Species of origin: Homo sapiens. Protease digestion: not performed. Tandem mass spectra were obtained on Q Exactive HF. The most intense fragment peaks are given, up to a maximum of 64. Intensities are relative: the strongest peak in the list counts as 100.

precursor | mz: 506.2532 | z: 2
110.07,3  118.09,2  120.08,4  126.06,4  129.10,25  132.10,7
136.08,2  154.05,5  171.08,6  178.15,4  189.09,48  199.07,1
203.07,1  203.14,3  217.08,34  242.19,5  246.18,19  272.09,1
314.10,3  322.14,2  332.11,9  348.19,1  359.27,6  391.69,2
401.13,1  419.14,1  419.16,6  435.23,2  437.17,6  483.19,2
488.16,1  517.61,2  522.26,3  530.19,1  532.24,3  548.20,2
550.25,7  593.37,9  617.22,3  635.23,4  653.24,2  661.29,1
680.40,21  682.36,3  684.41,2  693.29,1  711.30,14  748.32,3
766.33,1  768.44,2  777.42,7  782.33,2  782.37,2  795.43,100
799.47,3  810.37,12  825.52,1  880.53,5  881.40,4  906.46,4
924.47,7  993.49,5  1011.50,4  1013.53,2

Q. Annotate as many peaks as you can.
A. y1 118.09, F immonium 120.08, a2 189.09, b2-18 199.07, internal DS 203.07, b2 217.08, internal LK 242.19, y2 246.18, b3-18 314.10, internal SSF 322.14, b3 332.11, internal SFL 348.19, y3 359.27, b4-18 401.13, b4 419.14, internal SSFL 435.23, internal DSSF 437.17, b5-18 488.16, y5 593.37, b6-18 635.23, b6 653.24, y6 680.40, b7-18 748.32, b7 766.33, y7-18 777.42, y7 795.43, y8-18 906.46, y8 924.47, precursor 1011.50

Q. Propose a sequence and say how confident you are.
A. SEDSSFLKV
Certainty: 0.99

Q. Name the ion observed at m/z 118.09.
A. The ion y1 gives the peak at m/z 118.09; it corresponds to the last residue (V), charge 1+.